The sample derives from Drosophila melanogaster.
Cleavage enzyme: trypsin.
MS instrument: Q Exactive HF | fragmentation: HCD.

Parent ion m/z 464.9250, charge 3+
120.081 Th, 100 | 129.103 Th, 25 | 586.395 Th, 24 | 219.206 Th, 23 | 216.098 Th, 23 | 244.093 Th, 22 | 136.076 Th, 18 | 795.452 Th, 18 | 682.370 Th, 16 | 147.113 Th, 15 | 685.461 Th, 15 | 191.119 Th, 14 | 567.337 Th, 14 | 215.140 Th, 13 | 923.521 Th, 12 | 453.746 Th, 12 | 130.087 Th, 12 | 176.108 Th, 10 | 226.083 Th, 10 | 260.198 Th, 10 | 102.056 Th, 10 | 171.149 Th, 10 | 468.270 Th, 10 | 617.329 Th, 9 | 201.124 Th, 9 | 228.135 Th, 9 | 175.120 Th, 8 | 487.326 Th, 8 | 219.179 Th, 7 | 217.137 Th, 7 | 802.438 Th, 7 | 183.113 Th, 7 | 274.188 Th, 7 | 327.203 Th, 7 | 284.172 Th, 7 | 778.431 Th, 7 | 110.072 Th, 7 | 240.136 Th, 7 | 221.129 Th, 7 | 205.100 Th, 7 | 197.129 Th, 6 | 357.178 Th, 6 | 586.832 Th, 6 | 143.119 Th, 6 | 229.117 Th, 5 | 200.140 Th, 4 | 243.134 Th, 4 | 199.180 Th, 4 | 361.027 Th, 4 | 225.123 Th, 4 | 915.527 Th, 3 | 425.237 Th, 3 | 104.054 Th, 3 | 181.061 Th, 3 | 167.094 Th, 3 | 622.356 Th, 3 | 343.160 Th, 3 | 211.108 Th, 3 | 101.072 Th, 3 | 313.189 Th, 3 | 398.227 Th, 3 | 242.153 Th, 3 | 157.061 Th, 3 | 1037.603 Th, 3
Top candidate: INELQLDVH(+57.02)VR [0.90]
Monoisotopic mass: 1391.7521 Da
Explained intensity: 24%
Taxon: Drosophila melanogaster
Residues whose order the peaks leave open: I1-N2
What each peak is:
175.120 → y1
274.188 → y2
468.270 → y3
567.337 → y4
284.172 → y4++
682.370 → y5
795.452 → y6
398.227 → y6++
923.521 → y7
228.135 → b2
357.178 → b3
778.431 → y6-NH3
453.746 → y7-NH3++
211.108 → b2-NH3
200.140 → a2
101.072 → immonium Q
102.056 → immonium E
110.072 → immonium H